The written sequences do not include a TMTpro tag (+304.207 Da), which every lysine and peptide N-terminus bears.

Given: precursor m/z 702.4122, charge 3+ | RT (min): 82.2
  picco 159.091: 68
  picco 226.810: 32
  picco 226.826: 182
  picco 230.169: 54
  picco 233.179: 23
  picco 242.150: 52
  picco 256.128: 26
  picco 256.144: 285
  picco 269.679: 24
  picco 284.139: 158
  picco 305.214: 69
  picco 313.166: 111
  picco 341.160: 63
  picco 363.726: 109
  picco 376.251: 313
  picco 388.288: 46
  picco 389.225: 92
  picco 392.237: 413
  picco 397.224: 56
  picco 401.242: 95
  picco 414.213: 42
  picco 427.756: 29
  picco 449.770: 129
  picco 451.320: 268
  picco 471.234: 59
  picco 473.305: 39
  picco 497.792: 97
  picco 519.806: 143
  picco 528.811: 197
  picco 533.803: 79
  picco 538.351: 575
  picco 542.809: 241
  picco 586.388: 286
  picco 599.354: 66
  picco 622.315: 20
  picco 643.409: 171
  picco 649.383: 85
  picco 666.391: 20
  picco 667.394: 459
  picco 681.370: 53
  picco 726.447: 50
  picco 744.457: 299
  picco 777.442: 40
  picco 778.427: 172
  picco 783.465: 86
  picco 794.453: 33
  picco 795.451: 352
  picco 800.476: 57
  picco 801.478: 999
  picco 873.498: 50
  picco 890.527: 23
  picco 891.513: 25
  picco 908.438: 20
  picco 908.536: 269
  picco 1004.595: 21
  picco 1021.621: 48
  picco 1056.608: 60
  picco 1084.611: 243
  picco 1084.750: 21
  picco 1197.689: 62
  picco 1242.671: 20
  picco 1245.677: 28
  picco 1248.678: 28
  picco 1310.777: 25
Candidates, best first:
* APIGTGPWILQESK [near certain, 99%]
Mods: only the fixed ones
Chemical formula: C85[13C]14H159N19[15N]4O26
Precursor mass error: -1.4 ppm
Share of listed intensity explained: 70%
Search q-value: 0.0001
Annotation:
- b6, 801.478
- y2, 538.351
- y3, 667.394
- y4, 795.451
- b1, 376.251
- b5, 744.457
- b3, 586.388
- int. PW-CO, 256.144
- y5, 908.536
- y1, 451.320
- b8, 1084.611
- y4-NH3, 778.427
- b4, 643.409
- int. PW, 284.139
- y4-H2O++, 389.225
- b6-H2O, 783.465
- y3-H2O, 649.383
- intact tag, 305.214
- immonium W, 159.091
- int. GPW, 341.160
- b9, 1197.689
- a8, 1056.608
- int. PWI, 397.224
- int. LQ, 242.150
- b5-H2O, 726.447
- y6, 1021.621
- y4-H2O, 777.442
- b2, 473.305
- int. TGP, 256.128
- b10, 1310.777
- y5-NH3, 891.513
- y2++, 269.679
- y5-H2O, 890.527
- y6-NH3, 1004.595

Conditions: Enzymatic digestion was performed using trypsin. The peptides were measured on Orbitrap Fusion Lumos.